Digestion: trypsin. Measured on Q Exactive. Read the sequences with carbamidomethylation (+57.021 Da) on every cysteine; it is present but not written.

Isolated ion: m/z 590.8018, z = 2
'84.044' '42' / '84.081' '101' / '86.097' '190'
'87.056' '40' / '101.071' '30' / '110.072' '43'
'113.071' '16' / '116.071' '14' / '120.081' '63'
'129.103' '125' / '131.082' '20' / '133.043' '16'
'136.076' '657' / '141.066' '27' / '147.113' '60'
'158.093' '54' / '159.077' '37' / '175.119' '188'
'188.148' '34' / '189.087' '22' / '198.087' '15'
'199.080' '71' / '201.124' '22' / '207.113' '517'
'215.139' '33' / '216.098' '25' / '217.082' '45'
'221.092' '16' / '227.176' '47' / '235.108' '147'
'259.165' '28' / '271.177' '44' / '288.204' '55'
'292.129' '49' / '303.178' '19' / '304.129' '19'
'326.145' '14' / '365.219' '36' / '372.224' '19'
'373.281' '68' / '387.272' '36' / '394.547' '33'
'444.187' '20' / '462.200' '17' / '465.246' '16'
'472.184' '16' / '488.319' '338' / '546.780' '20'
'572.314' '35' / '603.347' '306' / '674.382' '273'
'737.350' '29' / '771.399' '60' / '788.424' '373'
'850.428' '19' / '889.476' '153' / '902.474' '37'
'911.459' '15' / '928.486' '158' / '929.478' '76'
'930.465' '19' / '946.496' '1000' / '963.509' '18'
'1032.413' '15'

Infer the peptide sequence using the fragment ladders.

Precursor neutral mass is 1179.589 Da (m/z 590.8018, charge state 2+).

y ladder from the C-terminus, baseline water + proton = 19.018:
y1 175.119: +156.101 = R
y2 288.204: +113.085 = L/I
y3 387.272: +99.068 = V
y4 488.319: +101.047 = T
y5 603.347: +115.028 = D
y6 674.382: +71.035 = A
y7 788.424: +114.042 = N
y8 889.476: +101.052 = T
y9 946.496: +57.020 = G
End of the y ladder to MH+: 234.10 = maybe A + Y, or F + S, or H + P; order not shown

From a start of one proton (1.007), the b ions read from the N-terminal end:
b2 235.108: +234.101 = maybe A + Y, or F + S, or H + P; order not shown
b3 292.129: +57.021 = G

Partial sequence: (234.101 Da)GTNADTVLR. L is written for L/I.

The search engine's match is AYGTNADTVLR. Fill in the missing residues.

- AY: calculated 234.100, observed 234.101
Total: 1179.588 Da calculated, 1179.589 Da from the precursor.

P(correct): 99%
Annotated peaks:
ion	m/z
y(1) +R	175.119
y(2) +L	288.204
y(3) +V	387.272
y(4) +T	488.319
y(5) +D	603.347
y(6) +A	674.382
y(7) +N	788.424
y(8) +T	889.476
y(9) +G	946.496
b(2) +AY	235.108
b(3) +G	292.129
y(1)-NH3	158.093
y(2)-NH3	271.177
y(7)-NH3	771.399
y(9)-H2O	928.486
y(9)-NH3	929.478
a(2)	207.113
internal GT-CO	131.082
internal GT-H2O	141.066
internal GT	159.077
internal DT-CO	189.087
internal TN-H2O	198.087
internal TV	201.124
internal TN	216.098
internal DT	217.082
internal YG	221.092
imm L/I	86.097
imm N	87.056
imm Y	136.076